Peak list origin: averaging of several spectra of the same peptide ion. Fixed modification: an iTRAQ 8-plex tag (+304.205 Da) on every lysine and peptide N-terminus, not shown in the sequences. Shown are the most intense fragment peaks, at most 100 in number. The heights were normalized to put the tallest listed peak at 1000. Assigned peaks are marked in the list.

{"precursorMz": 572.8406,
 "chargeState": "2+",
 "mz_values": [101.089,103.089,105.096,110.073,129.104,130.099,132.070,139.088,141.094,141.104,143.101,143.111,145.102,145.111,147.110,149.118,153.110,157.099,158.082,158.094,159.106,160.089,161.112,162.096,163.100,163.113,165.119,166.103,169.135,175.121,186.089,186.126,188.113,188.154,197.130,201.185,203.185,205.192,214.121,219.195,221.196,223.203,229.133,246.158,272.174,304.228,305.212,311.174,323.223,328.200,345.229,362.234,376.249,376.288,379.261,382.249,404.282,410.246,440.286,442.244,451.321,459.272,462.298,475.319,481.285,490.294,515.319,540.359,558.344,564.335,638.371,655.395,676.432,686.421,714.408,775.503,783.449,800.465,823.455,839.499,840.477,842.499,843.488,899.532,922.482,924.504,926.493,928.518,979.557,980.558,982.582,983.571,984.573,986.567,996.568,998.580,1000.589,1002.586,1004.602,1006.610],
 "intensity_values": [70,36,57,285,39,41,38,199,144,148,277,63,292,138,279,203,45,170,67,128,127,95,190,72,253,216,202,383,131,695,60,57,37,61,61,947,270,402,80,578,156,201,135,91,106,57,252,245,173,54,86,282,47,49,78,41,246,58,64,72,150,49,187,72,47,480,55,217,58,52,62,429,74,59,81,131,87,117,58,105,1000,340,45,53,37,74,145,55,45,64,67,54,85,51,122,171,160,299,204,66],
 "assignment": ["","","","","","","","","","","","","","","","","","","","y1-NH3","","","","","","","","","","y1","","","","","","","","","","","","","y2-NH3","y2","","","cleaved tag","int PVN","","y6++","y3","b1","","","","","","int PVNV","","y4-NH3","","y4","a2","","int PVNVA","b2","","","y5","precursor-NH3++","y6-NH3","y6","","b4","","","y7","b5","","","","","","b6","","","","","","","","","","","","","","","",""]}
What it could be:
1. GQPVNVAR [secure]
Chemical formula: C42[13C]7H85N16[15N]O14; Theoretical neutral mass: 1143.6667 Da; Matched intensity: 24%; Bonds covered: 7 of 7; Source protein: Ribonucleoside-diphosphate reductase 1 subunit beta (nrdB, P69924); Residues: 21-28; Species: Escherichia coli; Residues the ladder does not order: none

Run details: Sampled organism(s): Escherichia coli. The technique used to fragment the peptides was HCD.